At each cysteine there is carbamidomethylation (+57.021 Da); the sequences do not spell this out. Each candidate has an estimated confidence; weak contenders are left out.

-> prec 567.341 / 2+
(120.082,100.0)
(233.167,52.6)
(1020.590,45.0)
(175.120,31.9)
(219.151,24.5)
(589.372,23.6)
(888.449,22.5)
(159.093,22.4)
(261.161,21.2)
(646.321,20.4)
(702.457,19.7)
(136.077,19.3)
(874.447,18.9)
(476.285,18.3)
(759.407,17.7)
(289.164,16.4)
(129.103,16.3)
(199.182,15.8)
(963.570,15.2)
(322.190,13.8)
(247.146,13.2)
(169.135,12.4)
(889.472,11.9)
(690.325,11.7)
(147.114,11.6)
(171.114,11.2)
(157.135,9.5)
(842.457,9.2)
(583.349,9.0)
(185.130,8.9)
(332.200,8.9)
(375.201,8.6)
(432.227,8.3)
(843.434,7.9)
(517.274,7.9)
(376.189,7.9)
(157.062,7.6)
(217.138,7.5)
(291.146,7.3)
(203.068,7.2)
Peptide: IGGGFLISTLR, probability 99%
Modified residues: none
Molecular formula: C52H88N14O14
Calculated monoisotopic mass: 1132.6604 Da
Explained intensity: 38%
Bonds covered: 6 of 10
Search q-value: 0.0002
Protein: Ubiquitin conjugation factor E4 A (A0A8R2QUK8)
Fragment ions:
imm. F: 120.082
y10: 1020.590
y1: 175.120
y5: 589.372
y6: 702.457
y4: 476.285
y9: 963.570
b2: 171.114
b5: 432.227
Looks chimeric with: VFEIEIDGGR, charge 2, m/z 567.79; its peaks: b2 247.146, y3 289.164, b3 376.189, y5 517.274, y6 646.321, y7 759.407, y8 888.449

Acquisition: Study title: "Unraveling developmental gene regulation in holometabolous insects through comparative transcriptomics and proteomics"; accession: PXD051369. The sample originates from Bombyx mori. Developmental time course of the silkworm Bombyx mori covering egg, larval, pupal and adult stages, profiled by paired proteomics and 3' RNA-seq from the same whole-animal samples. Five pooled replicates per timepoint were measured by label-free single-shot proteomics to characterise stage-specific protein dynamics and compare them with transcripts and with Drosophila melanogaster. The sample: material: whole animal; time: egg, freshly laid (white); stage: egg. Enzymatic digestion was performed using trypsin. Instrument and fragmentation method: Orbitrap Exploris 480, HCD.